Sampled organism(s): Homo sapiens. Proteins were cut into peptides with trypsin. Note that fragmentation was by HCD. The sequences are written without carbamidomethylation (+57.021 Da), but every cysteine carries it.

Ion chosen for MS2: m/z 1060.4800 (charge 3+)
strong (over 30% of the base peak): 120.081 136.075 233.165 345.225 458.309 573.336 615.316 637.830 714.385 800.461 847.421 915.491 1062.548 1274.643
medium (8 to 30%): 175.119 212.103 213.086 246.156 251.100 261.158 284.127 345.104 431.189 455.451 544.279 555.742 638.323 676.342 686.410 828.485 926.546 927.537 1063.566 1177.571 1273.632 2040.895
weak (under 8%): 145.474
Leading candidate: FLDGKDGDFDYSTVDDNPDFDNLDIVAR as its M+1 isotope
ID confidence: probable, 90%
Chemical formula: C139H200N34O52; Monoisotopic mass: 3177.4051 Da; Explained intensity: 69%; Cleavages seen: 14 of 27; Protein match: Coiled-coil domain-containing protein 97 (CCDC97, Q96F63); Neutral mass: 3178.418 Da (M+1 peak)
Fragment annotation: 120.08: imm. F | 136.08: imm. Y | 175.12: y1 | 212.10: internal-NP | 213.09: internal-PD | 233.17: a2 | 246.16: y2 | 261.16: b2 | 345.10: internal-DDN | 345.23: y3 | 458.31: y4 | 544.28: b5-NH3 | 555.74: b10 2+ | 573.34: y5 | 637.83: y11 2+ | 676.34: b6 | 686.41: y6 | 800.46: y7 | 915.49: y8 | 1062.55: y9 | 1177.57: y10 | 1274.64: y11